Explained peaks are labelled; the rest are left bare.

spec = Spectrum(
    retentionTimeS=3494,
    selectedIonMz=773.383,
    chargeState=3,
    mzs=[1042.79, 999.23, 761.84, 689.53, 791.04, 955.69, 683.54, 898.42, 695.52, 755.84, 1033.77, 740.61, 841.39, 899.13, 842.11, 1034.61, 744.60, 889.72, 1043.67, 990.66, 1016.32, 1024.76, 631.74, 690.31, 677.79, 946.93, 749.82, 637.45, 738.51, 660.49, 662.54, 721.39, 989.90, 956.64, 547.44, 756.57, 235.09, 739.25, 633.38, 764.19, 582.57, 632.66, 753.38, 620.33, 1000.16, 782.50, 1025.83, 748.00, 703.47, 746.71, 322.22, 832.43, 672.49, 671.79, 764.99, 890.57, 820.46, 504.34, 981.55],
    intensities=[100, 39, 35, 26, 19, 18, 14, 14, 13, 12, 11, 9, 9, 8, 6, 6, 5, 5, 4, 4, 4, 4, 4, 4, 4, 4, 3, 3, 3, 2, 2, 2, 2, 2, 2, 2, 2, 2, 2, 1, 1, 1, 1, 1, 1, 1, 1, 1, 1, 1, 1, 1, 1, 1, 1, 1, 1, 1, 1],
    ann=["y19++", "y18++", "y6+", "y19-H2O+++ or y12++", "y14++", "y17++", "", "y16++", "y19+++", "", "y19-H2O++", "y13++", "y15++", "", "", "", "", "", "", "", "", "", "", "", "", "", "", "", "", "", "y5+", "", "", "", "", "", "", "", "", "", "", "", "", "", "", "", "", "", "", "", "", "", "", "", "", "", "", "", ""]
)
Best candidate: SFSSNNTTTNTSSNNVDILK[Label:13C(6)15N(2)]R[Label:13C(6)15N(4)]
Conf.: 99%
Lower-ranked matches: none
Modified residues: a heavy SILAC label on K20 and a heavy SILAC label on R21; Explained intensity: 68%; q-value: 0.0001; Source protein: Cell cycle protein GpsB (gpsB, A6QGZ6); Species: Staphylococcus aureus; Precursor neutral mass: 2317.127 Da; Residues whose order the peaks leave open: S1-F2, T9-N15, D17-R21

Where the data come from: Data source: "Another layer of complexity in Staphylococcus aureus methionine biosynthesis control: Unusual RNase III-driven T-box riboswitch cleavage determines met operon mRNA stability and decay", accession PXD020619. Source species: Staphylococcus aureus subsp. aureus str. Newman. Protease used: trypsin. Acquired with CID fragmentation. MS2 resolution: low (0.5 m/z tolerance).